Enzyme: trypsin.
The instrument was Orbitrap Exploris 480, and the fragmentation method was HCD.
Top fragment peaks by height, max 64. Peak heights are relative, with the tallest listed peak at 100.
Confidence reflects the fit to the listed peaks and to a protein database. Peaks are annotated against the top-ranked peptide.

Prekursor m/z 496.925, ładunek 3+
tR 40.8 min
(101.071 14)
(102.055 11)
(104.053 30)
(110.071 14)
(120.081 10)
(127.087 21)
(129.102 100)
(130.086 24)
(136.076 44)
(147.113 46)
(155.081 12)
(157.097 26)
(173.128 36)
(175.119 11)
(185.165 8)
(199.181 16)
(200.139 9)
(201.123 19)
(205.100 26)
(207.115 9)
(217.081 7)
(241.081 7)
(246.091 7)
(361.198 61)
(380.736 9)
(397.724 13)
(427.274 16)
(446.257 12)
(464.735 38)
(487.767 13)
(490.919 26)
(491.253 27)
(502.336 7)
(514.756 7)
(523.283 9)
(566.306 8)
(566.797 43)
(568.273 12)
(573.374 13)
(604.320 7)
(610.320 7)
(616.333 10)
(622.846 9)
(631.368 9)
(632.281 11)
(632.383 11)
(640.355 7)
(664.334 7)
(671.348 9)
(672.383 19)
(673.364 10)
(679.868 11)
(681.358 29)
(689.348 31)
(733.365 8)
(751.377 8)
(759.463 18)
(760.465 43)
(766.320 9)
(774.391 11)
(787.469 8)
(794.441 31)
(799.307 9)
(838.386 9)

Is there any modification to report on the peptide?
No, none to report.

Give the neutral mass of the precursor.
Taking the proton mass 1.00728 off the m/z and then multiplying by 3 gives 1487.753 Da.

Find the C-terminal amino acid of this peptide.
Lysine, i.e. K.

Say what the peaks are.
147.11: y1
502.34: y4
573.37: y5
787.47: y7
523.28: y9^2+
566.80: y10^2+
616.33: y11^2+
129.10: y1-18
130.09: y1-17
241.08: b2-17
799.31: b7-18
101.07: a1
490.92: p-18^3+
491.25: p-17^3+
102.06: E immonium

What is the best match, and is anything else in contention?
QEVSEEDVAKQVK
ID confidence: 0.99
Close rivals: none

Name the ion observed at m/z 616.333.
m/z 616.333 represents y11^2+, namely the last 11 residues (VSEEDVAKQVK), charge 2+.

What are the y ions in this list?
y1, y4, y5, y7, y9, y10 and y11.

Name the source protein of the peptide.
Translation initiation factor IF-2 (infB, Q8A2A1, Bacteroides thetaiotaomicron), residues 406 to 418 (not unique: other genes encoding it, 2).

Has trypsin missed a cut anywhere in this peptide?
The sequence shows 1: after K10.